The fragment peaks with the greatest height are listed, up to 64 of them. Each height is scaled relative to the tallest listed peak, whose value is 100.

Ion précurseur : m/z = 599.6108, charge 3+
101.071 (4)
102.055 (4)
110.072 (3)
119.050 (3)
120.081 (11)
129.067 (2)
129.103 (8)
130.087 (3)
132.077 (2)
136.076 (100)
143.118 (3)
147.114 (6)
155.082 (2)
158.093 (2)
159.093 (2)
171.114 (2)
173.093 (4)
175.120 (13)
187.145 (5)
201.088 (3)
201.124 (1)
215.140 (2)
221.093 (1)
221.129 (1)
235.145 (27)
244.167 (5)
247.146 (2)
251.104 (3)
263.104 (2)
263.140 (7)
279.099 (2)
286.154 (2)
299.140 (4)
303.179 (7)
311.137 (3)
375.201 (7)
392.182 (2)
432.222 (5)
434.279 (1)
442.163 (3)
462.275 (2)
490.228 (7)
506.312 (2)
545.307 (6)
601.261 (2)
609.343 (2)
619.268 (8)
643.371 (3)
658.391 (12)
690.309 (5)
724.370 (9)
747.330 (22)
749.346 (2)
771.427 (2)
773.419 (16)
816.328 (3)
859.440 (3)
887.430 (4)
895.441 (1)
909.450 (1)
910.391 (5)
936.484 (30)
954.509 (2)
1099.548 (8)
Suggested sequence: KYGLFDYYGAEDAER [99%]
PTMs: none
Chemical formula: C82H113N19O27
Calculated mass: 1795.8053 Da
Mass error: +2.9 ppm
Explained intensity: 56%
Bonds covered: 10 of 14
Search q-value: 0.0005
Explained peaks: 101.071 [int(GA-CO)], 102.055 [immonium E], 120.081 [immonium F], 129.067 [int(GA)], 136.076 [immonium Y], 143.118 [int(GL-CO)], 158.093 [y1-NH3], 171.114 [int(GL)], 173.093 [int(AE-CO)], 175.120 [y1], 201.088 [int(AE)], 221.093 [int(YG)], 251.104 [int(DY-CO)], 263.104 [int(FD)], 279.099 [int(DY)], 286.154 [y2-H2O], 375.201 [y3], 434.279 [a4], 442.163 [int(DYY)], 462.275 [b4], 490.228 [y4], 601.261 [y5-H2O], 609.343 [b5], 619.268 [y5], 690.309 [y6], 724.370 [b6], 747.330 [y7], 859.440 [a7], 887.430 [b7], 910.391 [y8]
Probably mixed in: VYYDLLEQR [z=2] - 263.140 [b2], 303.179 [y2], 432.222 [y3], 545.307 [y4], 658.391 [y5], 773.419 [y6], 936.484 [y7], 1099.548 [y8]

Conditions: Peptides were generated by digestion with trypsin. Fragment spectra were generated by HCD and measured on orbitrap.